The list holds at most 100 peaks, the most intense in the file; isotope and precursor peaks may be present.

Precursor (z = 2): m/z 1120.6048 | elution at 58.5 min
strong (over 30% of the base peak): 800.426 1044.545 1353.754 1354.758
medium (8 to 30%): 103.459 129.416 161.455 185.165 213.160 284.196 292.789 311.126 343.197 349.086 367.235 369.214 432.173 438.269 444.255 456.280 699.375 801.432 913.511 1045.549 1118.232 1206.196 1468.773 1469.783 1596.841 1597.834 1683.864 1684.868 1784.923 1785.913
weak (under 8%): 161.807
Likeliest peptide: IVATATSGADPVIMLTGPTPATR, probability 0.99
Formula: C97H166N26O32S | Monoisotopic mass: 2239.1882 Da | Error: +3.0 ppm | Share of listed intensity explained: 86% | Cleavages seen: 12 of 22 | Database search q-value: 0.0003 | Protein match: Putative acyltransferase Rv0859 (fadA, O53871) | Position in protein: 286-308 | Neutral mass: 2239.195 Da | Order not fixed by the main ion series: I1-V2, T4-A5, G8-A9, P11-I13, G17-T19, P20-R23
Identified fragments: 1353.754 y13; 1354.758 y13 isotope; 1044.545 y10; 800.426 y8; 699.375 y7; 1045.549 y10 isotope; 1596.841 y16; 1469.783 y14 isotope; 1683.864 y17; 1684.868 y17 isotope; 1784.923 y18; 1597.834 y16 isotope; 1468.773 y14; 213.160 b2; 1785.913 y18 isotope; 913.511 y9; 438.269 b5-H2O; 367.235 b4-H2O; 456.280 b5; 343.197 internal-VATA; 284.196 b3; 801.432 y8 isotope; 185.165 a2; 444.255 y4; 369.214 internal-LTGP

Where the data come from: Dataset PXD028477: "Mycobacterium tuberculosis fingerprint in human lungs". The study covers Homo sapiens and Mycobacterium tuberculosis H37Rv. Conditions of this sample: material: exhaled breath condensate; extract: total protein, trypsin digest. The protease here was trypsin. The data come from Q Exactive HF-X.